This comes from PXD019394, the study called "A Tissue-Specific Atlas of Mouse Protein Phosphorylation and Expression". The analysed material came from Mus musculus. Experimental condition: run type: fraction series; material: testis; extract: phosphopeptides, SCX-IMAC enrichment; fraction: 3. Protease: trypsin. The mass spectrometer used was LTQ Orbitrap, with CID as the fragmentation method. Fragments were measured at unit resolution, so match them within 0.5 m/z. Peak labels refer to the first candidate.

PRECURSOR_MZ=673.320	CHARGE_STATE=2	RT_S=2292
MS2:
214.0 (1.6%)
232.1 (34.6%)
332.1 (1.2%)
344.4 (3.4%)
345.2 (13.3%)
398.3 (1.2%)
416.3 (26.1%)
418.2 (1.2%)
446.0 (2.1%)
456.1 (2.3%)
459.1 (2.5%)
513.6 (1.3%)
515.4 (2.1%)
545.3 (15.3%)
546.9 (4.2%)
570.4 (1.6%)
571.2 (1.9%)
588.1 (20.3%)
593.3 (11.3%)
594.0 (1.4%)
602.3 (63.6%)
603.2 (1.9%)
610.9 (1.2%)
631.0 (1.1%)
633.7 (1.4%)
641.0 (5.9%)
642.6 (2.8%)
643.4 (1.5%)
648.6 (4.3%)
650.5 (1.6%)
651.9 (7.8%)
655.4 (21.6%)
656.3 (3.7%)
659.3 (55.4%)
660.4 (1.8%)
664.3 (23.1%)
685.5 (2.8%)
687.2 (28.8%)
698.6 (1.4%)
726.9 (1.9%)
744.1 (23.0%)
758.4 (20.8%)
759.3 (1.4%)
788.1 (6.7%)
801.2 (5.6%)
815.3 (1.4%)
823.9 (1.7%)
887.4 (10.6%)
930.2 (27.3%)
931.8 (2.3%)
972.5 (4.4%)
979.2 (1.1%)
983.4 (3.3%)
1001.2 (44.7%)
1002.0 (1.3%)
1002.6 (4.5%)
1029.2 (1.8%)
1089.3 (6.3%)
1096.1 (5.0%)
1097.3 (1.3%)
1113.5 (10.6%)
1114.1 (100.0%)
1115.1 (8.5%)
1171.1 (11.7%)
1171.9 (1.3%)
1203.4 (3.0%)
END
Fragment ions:
| m/z | ion |
|---|---|
| 232.1 | y_2 +GR |
| 345.2 | y_3 +L |
| 416.3 | y_4 +A |
| 602.3 | y_6 +GE |
| 659.3 | y_7 +G |
| 758.4 | y_8 +V |
| 887.4 | y_9 +E |
| 1089.3 | y_11 +SD |
| 1203.4 | y_12 +N |
| 459.1 | b_4 |
| 588.1 | b_5 +E |
| 687.2 | b_6 +V |
| 744.1 | b_7 +G |
| 801.2 | b_8 +G |
| 930.2 | b_9 +E |
| 1001.2 | b_10 +A |
| 1114.1 | b_11 +L |
| 1171.1 | b_12 +G |
| 593.3 | y_12-18(2+) |
| 983.4 | b_10-18 |
| 545.3 | y_5 or y_11(2+) |
| 664.3 | precursor-18(2+) |
| 603.2 | y_6 isotope |
| 660.4 | y_7 isotope |
| 759.3 | y_8 isotope |
| 1115.1 | b_11 isotope |
Sequences that fit:
1) [Carbamyl]-VNSDEVGGEALGR (prob. 90%)
Molecular formula: C53H88N18O23
Share of listed intensity explained: 82%
Cleavages seen: 11 of 12
Order taken from the database: S3-D4